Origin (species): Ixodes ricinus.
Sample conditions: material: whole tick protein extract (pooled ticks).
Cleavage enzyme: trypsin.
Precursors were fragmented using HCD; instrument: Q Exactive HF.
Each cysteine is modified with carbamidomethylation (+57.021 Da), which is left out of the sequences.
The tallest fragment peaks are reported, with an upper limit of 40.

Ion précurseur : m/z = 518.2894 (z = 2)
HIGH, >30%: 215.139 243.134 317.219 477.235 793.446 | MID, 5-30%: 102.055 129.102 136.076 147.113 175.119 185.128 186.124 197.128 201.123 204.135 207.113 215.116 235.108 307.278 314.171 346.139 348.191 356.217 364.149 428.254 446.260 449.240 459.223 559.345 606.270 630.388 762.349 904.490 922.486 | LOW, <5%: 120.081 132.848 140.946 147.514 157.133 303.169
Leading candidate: IEYALEIGK
Match confidence: 0.99
Modified residues: none
Theoretical neutral mass: 1034.5648 Da
Matched intensity: 86%
Interpreted peaks: 102.055 (imm. E), 129.102 (y(1)-H2O+), 136.076 (imm. Y), 147.113 (y(1)+), 157.133 (internal AL-CO), 185.128 (internal AL), 186.124 (y(2)-H2O+), 204.135 (y(2)+), 207.113 (internal YA-CO), 215.139 (a(2)+), 235.108 (internal YA), 243.134 (b(2)+), 314.171 (internal ALE), 317.219 (y(3)+), 346.139 (internal EYA-H2O), 348.191 (internal YAL), 356.217 (internal LEI), 364.149 (internal EYA), 428.254 (y(4)-H2O+), 446.260 (y(4)+), 449.240 (a(4)+), 459.223 (b(4)-H2O+), 477.235 (b(4)+), 559.345 (y(5)+), 630.388 (y(6)+), 793.446 (y(7)+), 922.486 (y(8)+)